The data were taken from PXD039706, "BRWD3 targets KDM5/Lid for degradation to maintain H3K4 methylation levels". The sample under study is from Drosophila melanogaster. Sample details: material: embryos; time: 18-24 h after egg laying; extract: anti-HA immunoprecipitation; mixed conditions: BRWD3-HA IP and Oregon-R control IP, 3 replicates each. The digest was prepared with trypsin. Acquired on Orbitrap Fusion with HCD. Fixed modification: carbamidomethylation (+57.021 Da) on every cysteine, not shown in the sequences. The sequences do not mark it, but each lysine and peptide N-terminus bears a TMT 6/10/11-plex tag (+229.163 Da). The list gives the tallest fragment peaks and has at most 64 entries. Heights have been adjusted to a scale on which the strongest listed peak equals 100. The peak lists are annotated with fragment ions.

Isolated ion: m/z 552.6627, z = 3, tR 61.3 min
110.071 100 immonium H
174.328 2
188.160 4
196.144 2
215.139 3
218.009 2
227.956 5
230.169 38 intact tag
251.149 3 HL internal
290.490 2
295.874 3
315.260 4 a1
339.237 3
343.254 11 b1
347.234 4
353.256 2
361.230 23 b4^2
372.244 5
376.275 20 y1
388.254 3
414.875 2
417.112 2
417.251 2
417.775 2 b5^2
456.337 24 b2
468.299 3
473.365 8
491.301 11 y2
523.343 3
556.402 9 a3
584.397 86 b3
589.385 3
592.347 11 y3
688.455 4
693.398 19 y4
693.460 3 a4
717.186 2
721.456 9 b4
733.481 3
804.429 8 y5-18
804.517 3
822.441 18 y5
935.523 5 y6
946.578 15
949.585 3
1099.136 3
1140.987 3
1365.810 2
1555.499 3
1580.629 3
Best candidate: ILQHLETTDK (99%)
Mods: only the fixed ones
Monoisotopic mass: 1654.9660 Da
Precursor error: +0.2 ppm
Matched intensity: 79%
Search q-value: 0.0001
Measured neutral mass: 1654.966 Da
Residues whose order the peaks leave open: none